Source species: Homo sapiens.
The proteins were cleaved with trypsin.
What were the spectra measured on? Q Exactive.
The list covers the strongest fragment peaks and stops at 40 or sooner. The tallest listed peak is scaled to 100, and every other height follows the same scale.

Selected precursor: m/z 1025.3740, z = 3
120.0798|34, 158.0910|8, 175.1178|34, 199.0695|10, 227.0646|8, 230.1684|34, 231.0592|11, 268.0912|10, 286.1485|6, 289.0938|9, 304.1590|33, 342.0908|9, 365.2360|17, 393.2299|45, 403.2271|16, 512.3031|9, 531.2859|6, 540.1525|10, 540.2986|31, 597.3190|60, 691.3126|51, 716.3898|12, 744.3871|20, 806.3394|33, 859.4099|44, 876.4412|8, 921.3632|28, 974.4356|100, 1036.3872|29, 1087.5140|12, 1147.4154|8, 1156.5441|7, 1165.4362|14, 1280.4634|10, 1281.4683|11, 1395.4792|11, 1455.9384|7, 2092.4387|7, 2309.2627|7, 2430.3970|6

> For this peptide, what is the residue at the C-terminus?
The residue is arginine (R).

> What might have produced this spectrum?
{"(tmt)-YFGFDDLS(ph)ES(ph)EDDEDDDC(cam)QVER": 0.99}

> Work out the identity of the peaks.
| m/z | ion |
|---|---|
| 120.0798 | immonium F |
| 158.0910 | y1-NH3 |
| 175.1178 | y1 |
| 230.1684 | whole tag |
| 231.0592 | internal DD |
| 286.1485 | y2-H2O |
| 289.0938 | internal C(cam)Q |
| 304.1590 | y2 |
| 365.2360 | a1 |
| 393.2299 | b1 |
| 403.2271 | y3 |
| 512.3031 | a2 |
| 531.2859 | y4 |
| 540.2986 | b2 |
| 597.3190 | b3 |
| 691.3126 | y5 |
| 716.3898 | a4 |
| 744.3871 | b4 |
| 806.3394 | y6 |
| 859.4099 | b5 |
| 921.3632 | y7 |
| 974.4356 | b6 |
| 1036.3872 | y8 |
| 1087.5140 | b7 |
| 1147.4154 | y9-H2O |
| 1156.5441 | b8-H3PO4 |
| 1165.4362 | y9 |
| 1280.4634 | y10 |
| 1281.4683 | y10 13C |
| 1395.4792 | y11 |

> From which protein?
Wings apart-like protein homolog (WAPL, Q7Z5K2), residues 452 to 473.

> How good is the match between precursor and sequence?
The theoretical m/z is 1025.3718, which gives an error of +2.1 ppm.

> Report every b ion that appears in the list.
b1, b2, b3, b4, b5, b6 and b7.